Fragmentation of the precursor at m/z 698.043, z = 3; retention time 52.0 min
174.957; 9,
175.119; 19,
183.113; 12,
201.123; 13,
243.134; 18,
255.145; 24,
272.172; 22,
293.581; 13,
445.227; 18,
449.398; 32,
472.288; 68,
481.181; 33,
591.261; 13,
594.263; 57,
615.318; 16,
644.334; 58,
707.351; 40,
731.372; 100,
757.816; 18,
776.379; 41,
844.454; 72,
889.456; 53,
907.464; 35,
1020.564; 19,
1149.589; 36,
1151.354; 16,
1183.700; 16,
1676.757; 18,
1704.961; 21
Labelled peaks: 175.119 [y1]; 183.113 [int IS-H2O]; 201.123 [int IS]; 243.134 [int LE]; 255.145 [y2-NH3]; 272.172 [y2]; 445.227 [b8-H2O^2]; 472.288 [y4]; 481.181 [b4]; 594.263 [b5]; 644.334 [y6]; 707.351 [b6]; 731.372 [y7]; 844.454 [y8]; 889.456 [b8-H2O]; 907.464 [b8]; 1149.589 [b10]
Shortlist:
- [Carbamidomethyl]-DGHNLISLLEVLSGDSLPR, 55%
- DGH[Carbamidomethyl]NLISLLEVLSGDSLPR, 15%
The peaks do not settle the modification site.

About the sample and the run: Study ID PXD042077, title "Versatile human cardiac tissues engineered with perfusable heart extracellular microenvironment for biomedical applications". This sample is of Sus scrofa domesticus origin. Recorded for this sample: material: decellularized heart extracellular matrix hydrogel. The digestion used trypsin. Measured on Q Exactive HF (HCD).